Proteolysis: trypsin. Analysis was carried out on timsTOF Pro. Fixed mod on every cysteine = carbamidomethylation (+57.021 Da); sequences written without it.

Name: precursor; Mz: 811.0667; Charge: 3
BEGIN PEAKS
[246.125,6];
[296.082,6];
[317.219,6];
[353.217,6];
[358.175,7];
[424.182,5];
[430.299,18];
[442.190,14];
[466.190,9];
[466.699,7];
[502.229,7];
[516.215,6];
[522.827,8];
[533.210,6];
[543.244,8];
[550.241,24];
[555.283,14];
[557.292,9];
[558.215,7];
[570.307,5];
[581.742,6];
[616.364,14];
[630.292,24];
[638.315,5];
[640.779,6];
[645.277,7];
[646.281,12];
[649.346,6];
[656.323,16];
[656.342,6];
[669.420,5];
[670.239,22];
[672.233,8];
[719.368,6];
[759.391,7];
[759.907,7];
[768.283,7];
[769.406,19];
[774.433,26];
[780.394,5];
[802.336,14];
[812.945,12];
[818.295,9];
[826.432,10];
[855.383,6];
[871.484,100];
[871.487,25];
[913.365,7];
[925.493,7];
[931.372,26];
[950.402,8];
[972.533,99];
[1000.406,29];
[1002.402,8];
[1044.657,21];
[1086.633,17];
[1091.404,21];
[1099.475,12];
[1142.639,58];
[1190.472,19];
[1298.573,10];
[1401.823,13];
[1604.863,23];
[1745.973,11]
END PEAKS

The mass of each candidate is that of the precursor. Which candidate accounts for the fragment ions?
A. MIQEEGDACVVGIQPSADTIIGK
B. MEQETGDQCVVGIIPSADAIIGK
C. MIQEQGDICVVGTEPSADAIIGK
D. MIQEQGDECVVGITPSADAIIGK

D (MIQEQGDECVVGITPSADAIIGK).

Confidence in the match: very high
Fragment ions: y3 +IGK = 317.219, y4 +I = 430.299, y6 +DA = 616.364, y8 +SA = 774.433, y9 +P = 871.487, y10 +T = 972.533, y12 +GI = 1142.639, b4 = 502.229, b5 +Q = 630.292, b7 +GD = 802.336, b8 +E = 931.372, b9 +C = 1091.404, b10 +V = 1190.472, b8-18 = 913.365, internal-PSADA = 442.190